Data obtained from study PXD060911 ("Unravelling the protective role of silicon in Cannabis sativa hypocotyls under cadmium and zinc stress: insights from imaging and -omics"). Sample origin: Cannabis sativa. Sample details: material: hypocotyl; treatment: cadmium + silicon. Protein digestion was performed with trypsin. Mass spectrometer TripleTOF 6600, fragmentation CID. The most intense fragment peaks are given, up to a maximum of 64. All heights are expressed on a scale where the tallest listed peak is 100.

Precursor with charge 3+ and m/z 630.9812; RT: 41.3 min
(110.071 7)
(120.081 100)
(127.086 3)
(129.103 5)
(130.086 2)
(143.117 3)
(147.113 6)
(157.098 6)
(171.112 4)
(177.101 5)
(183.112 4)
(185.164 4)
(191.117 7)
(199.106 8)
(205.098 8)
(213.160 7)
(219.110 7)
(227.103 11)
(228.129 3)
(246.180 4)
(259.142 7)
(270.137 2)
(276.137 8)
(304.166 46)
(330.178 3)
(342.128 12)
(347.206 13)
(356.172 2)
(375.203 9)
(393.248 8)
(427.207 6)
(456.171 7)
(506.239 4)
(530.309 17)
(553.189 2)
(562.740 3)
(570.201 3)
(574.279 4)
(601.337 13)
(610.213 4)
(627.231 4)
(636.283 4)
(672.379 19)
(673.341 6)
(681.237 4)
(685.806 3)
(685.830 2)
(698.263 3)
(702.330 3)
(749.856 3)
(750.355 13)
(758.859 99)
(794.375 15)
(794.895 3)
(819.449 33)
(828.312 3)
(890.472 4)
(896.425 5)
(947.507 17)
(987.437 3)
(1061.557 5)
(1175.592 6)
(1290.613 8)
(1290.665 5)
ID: VGFAPEDNNGAFAAHFVK
Match confidence: 0.99
Calculated mass: 1889.9060 Da; Precursor error: +8.3 ppm; Explained intensity: 84%; Cleavages seen: 16 of 17; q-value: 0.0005; Neutral mass: 1889.922 Da; Residues whose order the peaks leave open: P5-E6
Fragment ions: 110.07 is Imm-H | 120.08 is Imm-F | 129.10 is a2 | 130.09 is y1-NH3 | 147.11 is y1 | 157.10 is b2 | 177.10 is internal GF-CO | 191.12 is internal FA-CO | 199.11 is internal PE-CO | 205.10 is internal GF | 219.11 is internal FA | 227.10 is internal PE | 246.18 is y2 | 304.17 is b3 | 342.13 is internal PED | 347.21 is a4 | 356.17 is internal AHF | 375.20 is b4 | 393.25 is y3 | 427.21 is internal FAAH | 456.17 is internal PEDN | 530.31 is y4 | 601.34 is y5 | 627.23 is internal PEDNNG | 672.38 is y6 | 749.86 is y14-H2O²⁺ | 750.36 is y14-NH3²⁺ | 758.86 is y14²⁺ | 794.38 is y15²⁺ | 819.45 is y7 | 890.47 is y8 | 896.43 is y17²⁺ | 947.51 is y9 | 1061.56 is y10 | 1175.59 is y11 | 1290.61 is y12